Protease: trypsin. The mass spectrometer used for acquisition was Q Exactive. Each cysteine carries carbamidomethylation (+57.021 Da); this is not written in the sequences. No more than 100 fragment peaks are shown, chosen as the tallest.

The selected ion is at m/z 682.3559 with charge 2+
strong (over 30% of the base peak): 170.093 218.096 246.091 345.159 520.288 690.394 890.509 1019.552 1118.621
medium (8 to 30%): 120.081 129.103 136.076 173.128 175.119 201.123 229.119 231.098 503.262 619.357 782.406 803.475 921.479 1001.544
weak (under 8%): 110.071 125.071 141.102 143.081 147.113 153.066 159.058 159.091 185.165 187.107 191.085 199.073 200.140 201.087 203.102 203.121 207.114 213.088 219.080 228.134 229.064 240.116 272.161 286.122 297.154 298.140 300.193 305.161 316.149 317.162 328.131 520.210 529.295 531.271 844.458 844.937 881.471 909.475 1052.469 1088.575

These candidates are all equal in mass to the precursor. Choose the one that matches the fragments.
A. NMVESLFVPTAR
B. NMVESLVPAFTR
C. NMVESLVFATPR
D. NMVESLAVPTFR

Best fit: D
The b and y ions that match come to 8 for A, 8 for B, 8 for C and 10 for D.

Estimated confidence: 99%
Assigned peaks:
120.08: F immonium
173.13: int(SL-CO)
175.12: y1
201.12: int(SL)
218.10: a2
229.06: b2-NH3
229.12: int(VE)
246.09: b2
272.16: int(SLA)
298.14: int(VES-H2O)
305.16: y2-NH3
316.15: int(VES)
317.16: a3
328.13: b3-NH3
345.16: b3
503.26: y4-NH3
520.29: y4
619.36: y5
690.39: y6
803.48: y7
890.51: y8
1001.54: y9-H2O
1019.55: y9
1118.62: y10